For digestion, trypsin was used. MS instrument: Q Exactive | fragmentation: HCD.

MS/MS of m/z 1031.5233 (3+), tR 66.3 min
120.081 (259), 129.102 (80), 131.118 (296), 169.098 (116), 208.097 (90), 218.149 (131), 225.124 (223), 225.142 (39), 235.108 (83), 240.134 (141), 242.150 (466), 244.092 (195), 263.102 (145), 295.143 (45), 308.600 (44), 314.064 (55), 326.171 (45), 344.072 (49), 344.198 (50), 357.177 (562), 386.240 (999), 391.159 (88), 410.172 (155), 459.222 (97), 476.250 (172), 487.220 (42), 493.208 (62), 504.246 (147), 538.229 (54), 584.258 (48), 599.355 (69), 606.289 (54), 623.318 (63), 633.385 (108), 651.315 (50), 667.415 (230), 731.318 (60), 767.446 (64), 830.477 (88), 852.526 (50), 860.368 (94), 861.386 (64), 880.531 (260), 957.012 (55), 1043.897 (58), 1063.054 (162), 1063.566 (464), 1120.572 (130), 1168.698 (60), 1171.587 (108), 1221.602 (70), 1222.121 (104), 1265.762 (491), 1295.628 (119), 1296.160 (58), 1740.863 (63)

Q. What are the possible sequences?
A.
1. LQDFFTTDPDLEEFEPPKLYPAIPAAK 0.99

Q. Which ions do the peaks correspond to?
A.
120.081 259 imm F
129.102 80 y1-H2O
131.118 296 n/a
169.098 116 PA internal
208.097 90 n/a
218.149 131 y2
225.124 223 b2-NH3
225.142 39 n/a
235.108 83 DF-CO internal
240.134 141 PAA internal
242.150 466 b2
244.092 195 QD internal
263.102 145 DF internal
295.143 45 FF internal
308.600 44 n/a
314.064 55 n/a
326.171 45 PDL internal
344.072 49 n/a
344.198 50 n/a
357.177 562 b3
386.240 999 y4
391.159 88 QDF internal
410.172 155 DFF internal
459.222 97 n/a
476.250 172 a4
487.220 42 b4-NH3
493.208 62 n/a
504.246 147 b4
538.229 54 QDFF internal
584.258 48 PDLEE internal
599.355 69 PPKLY internal
606.289 54 n/a
623.318 63 a5
633.385 108 y12(2+)
651.315 50 b5
667.415 230 y7
731.318 60 n/a
767.446 64 n/a
830.477 88 y8
852.526 50 n/a
860.368 94 n/a
861.386 64 n/a
880.531 260 n/a
957.012 55 n/a
1043.897 58 n/a
1063.054 162 n/a
1063.566 464 n/a
1120.572 130 y20(2+)
1168.698 60 n/a
1171.587 108 n/a
1221.602 70 n/a
1222.121 104 n/a
1265.762 491 y12
1295.628 119 n/a
1296.160 58 n/a
1740.863 63 n/a

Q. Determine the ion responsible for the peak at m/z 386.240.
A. The ion observed at m/z 386.240 is y4. It represents the last 4 residues (PAAK), charge 1+.